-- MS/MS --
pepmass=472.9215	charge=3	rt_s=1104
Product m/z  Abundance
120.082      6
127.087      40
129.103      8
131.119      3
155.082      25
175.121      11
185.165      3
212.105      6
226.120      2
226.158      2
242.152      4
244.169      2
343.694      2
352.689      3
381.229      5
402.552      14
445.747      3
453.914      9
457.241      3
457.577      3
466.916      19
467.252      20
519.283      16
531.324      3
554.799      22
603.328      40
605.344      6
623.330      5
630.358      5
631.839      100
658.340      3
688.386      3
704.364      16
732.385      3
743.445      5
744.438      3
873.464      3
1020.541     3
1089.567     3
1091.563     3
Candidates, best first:
* GPGPAFERPYAVR, probability 0.99
PTMs: none | Precursor mass error: +8.2 ppm | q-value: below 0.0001 | Source protein: TIGR03943 family protein (C3Y92_14600, A0A4P6HNN3) | Neutral mass: 1415.743 Da | Residues whose order the peaks leave open: P9-V12
Identified fragments:
y1+ 175.121
y5+ 605.344
y6++ 381.229
y7++ 445.747
y8++ 519.283
y9++ 554.799
y10++ 603.328
y10+++ 402.552
y11++ 631.839
y12+++ 453.914
b2+ 155.082
b3+ 212.105
y7-NH3+ 873.464
y8-NH3+ 1020.541
y9-NH3+ 1091.563
y11-NH3++ 623.330
a2+ 127.087
prec-H2O+++ 466.916
int. GPA 226.120
imm(F) 120.082
prec-H2O+++ isotope 467.252

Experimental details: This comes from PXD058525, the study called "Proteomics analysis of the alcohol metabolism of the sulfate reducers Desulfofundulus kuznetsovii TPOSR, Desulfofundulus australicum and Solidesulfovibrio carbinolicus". Recorded for this sample: material: cells; genotype: wild type; treatment: electron donor: ethanol; dose: 20 mM; medium: sulfate basal medium with cobalt and vitamin B12; time: mid-exponential phase. The digestion used trypsin. Instrument and fragmentation method: Orbitrap Exploris 480, HCD.